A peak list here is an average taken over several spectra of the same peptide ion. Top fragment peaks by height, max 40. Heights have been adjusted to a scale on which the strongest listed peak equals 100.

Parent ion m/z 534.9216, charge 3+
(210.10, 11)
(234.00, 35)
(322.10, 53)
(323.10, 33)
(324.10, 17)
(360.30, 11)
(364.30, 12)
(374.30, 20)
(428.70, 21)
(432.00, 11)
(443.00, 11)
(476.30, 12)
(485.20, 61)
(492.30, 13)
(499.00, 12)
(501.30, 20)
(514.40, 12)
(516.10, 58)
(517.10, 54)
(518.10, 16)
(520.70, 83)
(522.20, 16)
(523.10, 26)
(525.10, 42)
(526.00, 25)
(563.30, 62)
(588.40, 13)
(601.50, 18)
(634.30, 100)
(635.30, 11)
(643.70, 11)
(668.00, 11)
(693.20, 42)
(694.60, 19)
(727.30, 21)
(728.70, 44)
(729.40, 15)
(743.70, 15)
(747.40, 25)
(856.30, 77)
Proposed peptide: MPNASPEELADMVAK, probable, 90%
Modified residues: none
Elemental formula: C67H111N17O24S2
Share of listed intensity explained: 53%
Backbone bonds with an ion: 8 of 14
Protein match: Vitamin D-binding protein (Gc, P04276)
Position in protein: 430-444
Taxon: Rattus norvegicus
Annotated peaks:
- 563.30: y5
- 634.30: y6
- 747.40: y7
- 374.30: y7++
- 501.30: b5
- 727.30: b7
- 364.30: b7++
- 856.30: b8
- 428.70: b8++
- 485.20: b9++
- 520.70: b10++
- 643.70: b12++
- 693.20: b13++
- 728.70: b14++
- 476.30: b9-H2O++
- 635.30: y6 isotope

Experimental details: Taxon: Rattus norvegicus. The peptide ions were fragmented by CID. Fragment m/z values are accurate only to about 0.5.